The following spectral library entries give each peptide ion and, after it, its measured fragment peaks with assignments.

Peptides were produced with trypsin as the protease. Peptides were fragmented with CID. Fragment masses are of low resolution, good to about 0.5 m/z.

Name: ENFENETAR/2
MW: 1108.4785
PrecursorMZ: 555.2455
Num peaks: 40
244.13 6 b(2)
246.17 10 y(2)
272.15 9
277.11 7
345.15 6
347.25 25 y(3)
373.17 14 b(3)-H2O
391.19 6 b(3)
424.45 8
425.24 8
433.73 18 y(7)^2
476.28 23 y(4)
485.22 6
502.26 15 b(4)-H2O
510.35 8
511.29 7
519.37 6
520.31 11 b(4)
526.37 5
527.35 7
528.61 17
529.34 8
533.48 6
536.39 29
537.46 100
538.30 16
543.25 6
545.56 25
546.58 63 precursor-H2O^2
573.31 6 y(5)-NH3
590.31 44 y(5)
616.20 9 b(5)-H2O
701.34 5 y(6)-H2O
702.36 7 y(6)-NH3
719.38 31 y(6)
745.33 24 b(6)-H2O
846.42 5 b(7)-H2O
866.48 17 y(7)
894.45 10
899.46 5
Match confidence: 99%